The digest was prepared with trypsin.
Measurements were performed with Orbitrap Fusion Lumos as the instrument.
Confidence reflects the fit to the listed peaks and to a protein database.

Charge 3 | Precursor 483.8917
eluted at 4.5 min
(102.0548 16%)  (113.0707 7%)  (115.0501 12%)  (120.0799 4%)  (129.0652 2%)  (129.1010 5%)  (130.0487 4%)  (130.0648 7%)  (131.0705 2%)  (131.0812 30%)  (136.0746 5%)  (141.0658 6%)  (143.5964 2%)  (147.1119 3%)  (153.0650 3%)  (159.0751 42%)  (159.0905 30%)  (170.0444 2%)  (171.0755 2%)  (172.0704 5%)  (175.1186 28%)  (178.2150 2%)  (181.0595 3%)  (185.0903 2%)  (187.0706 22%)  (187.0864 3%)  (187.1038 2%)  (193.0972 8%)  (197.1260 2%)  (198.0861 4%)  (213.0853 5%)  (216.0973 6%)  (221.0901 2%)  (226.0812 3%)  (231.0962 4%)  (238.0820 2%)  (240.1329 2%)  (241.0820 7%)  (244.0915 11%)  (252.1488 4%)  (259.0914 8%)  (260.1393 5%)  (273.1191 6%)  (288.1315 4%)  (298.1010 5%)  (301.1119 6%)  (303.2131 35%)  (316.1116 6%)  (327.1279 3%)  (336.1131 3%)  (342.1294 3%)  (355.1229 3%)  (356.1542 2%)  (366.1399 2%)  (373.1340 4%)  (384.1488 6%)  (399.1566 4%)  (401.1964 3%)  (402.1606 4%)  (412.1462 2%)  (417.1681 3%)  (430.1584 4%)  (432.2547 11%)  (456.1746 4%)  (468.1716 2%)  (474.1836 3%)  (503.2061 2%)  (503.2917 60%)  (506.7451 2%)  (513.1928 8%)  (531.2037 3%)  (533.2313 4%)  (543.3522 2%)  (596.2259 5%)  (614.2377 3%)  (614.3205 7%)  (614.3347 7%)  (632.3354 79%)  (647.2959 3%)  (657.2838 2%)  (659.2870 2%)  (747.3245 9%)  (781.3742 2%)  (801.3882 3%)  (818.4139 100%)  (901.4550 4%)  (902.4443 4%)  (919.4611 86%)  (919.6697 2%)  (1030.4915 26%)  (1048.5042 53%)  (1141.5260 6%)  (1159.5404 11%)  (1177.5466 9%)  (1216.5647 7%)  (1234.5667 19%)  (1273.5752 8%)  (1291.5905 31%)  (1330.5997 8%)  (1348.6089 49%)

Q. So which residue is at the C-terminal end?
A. The residue is arginine (R).

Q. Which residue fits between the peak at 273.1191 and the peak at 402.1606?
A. Gap of 129.0415 observed, consistent with residue mass 129.0426 for glutamate (E).

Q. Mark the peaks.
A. 175.12: y1; 303.21: y2; 432.25: y3; 503.29: y4; 252.15: y4^2; 632.34: y5; 818.41: y6; 919.46: y7; 1048.50: y8; 1177.55: y9; 1234.57: y10; 1291.59: y11; 1348.61: y12; 159.08: b2; 216.10: b3; 273.12: b4; 402.16: b5; 531.20: b6; 143.60: y2-NH3^2; 614.32: y5-H2O; 801.39: y6-NH3; 401.20: y6-NH3^2; 901.46: y7-H2O; 1030.49: y8-H2O; 1159.54: y9-H2O; 1216.56: y10-H2O; 1273.58: y11-H2O; 1330.60: y12-H2O; 141.07: b2-H2O; 198.09: b3-H2O; 384.15: b5-H2O; 513.19: b6-H2O; 614.24: b7-H2O; 131.08: a2; 503.21: a6; 115.05: int. GG; 172.07: int. GGG; 187.07: int. GE; 213.09: int. ET-H2O; 226.08: int. GGE-H2O; 231.10: int. ET; 241.08: int. EE-H2O; 244.09: int. GGE; 259.09: int. EE; 260.14: int. TW-CO; 288.13: int. TW; 298.10: int. GEE-H2O; 301.11: int. GGGE; 316.11: int. GEE; 373.13: int. GGEE; 102.05: imm(E); 159.09: imm(W)

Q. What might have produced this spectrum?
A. TGGGEETWEAEKR [99%]